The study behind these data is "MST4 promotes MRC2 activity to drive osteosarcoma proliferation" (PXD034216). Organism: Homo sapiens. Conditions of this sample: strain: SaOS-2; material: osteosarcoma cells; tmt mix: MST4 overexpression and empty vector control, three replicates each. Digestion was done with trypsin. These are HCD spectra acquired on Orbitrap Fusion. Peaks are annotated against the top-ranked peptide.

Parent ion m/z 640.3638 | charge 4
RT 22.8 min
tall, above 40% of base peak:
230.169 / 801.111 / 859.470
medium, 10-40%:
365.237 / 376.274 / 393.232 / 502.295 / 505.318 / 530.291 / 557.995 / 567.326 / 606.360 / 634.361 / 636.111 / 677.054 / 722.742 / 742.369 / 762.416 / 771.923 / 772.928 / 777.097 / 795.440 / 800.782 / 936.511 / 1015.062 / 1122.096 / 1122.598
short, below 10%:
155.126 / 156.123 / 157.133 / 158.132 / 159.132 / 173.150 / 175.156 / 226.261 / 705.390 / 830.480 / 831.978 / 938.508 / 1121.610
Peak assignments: tag ion = 230.169, a1 = 365.237, y1 = 376.274, b1 = 393.232, a2 = 502.295, y2 = 505.318, b2 = 530.291, b8 3+ = 567.326, y10 3+ = 606.360, y3 = 634.361, precursor-NH3 4+ = 636.111, y12 3+ = 677.054, y4 = 705.390, y13 3+ = 722.742, b4 = 742.369, y5 = 762.416, y6 = 859.470
Best match: [TMT6plex]-YHPDK[TMT6plex]NK[TMT6plex]EPGAEEK[TMT6plex]
Posterior probability: 99%
Modified residues: a TMT 6/10/11-plex tag on the N-terminus, a TMT 6/10/11-plex tag on K5, a TMT 6/10/11-plex tag on K7 and a TMT 6/10/11-plex tag on K14
Elemental formula: C103[13C]16H188N24[15N]4O33
Precursor mass error: -2.0 ppm
Share of listed intensity explained: 58%
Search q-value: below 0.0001
Protein: DnaJ homolog subfamily B member 1 (DNAJB1, P25685)
Protein's organism: Homo sapiens
Measured neutral mass: 2557.426 Da